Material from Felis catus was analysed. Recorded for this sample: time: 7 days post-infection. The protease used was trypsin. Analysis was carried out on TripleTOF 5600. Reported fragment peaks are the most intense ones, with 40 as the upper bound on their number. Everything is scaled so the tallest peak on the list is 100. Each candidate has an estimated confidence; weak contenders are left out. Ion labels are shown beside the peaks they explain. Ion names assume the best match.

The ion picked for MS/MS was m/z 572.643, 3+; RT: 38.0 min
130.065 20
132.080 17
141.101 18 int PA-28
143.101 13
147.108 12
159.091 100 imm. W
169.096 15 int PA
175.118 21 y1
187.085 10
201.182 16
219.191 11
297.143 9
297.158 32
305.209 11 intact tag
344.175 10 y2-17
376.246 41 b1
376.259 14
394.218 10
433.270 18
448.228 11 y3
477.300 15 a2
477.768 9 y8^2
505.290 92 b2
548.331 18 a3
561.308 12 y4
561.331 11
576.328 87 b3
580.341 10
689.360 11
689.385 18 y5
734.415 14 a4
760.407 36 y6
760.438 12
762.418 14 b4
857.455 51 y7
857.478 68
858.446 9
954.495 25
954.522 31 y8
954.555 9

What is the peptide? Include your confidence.
[iTRAQ8plex]-AEAWPPAQISWR (confident, 99%)